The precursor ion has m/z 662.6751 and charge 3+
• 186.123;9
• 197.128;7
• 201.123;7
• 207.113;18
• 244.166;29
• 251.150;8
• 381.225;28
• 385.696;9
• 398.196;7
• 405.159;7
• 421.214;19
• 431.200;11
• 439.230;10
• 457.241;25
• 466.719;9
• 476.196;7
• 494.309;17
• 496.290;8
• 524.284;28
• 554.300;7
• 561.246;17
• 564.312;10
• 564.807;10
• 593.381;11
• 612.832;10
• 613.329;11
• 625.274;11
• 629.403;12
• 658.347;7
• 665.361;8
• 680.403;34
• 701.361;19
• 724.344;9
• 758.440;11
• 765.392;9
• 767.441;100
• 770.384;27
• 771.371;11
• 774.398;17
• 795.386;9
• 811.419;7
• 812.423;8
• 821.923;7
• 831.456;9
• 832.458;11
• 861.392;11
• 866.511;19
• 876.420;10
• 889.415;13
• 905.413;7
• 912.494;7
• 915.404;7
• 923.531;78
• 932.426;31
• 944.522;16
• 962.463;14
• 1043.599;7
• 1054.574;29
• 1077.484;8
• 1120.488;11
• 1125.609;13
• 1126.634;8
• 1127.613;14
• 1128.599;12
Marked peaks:
y2 +PK: 244.17
y3 +H: 381.23
y4 +I: 494.31
y5 +V: 593.38
y6 +S: 680.40
y7 +S: 767.44
y8 +V: 866.51
y9 +G: 923.53
y10 +M: 1054.57
y11 +A: 1125.61
y15^2+: 821.92
b4: 457.24
b6 +PF: 701.36
b7 +C[Carbamidomethyl]: 861.39
b7^2+: 431.20
b8 +A: 932.43
b8^2+: 466.72
b10 +MG: 1120.49
b4-H2O: 439.23
b8-NH3: 915.40
int. GK: 186.12
int. IH: 251.15
int. PFC[Carbamidomethyl]: 405.16
int. PFC[Carbamidomethyl]A: 476.20
Possible peptides: {"[Carbamyl]-DGKLPFC[Carbamidomethyl]AMGVSSVIHPK": "secure, 99%"}
Modifications: carbamylation on the N-terminus and carbamidomethylation on C7 | Molecular formula: C87H140N24O25S2 | Calculated mass: 1984.9863 Da | Protein: Oxygen-dependent coproporphyrinogen-III oxidase, mitochondrial (CPOX, P36551) | Taxon: Homo sapiens

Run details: Organism: Homo sapiens. Sample conditions: run type: fraction series; material: cell lysate tryptic digest; method: 2D SCX-RP UHPLC-MS/MS, long gradients; fraction: SCX 100 mM salt step. Proteolysis was carried out with trypsin. The experiment used HCD for fragmentation.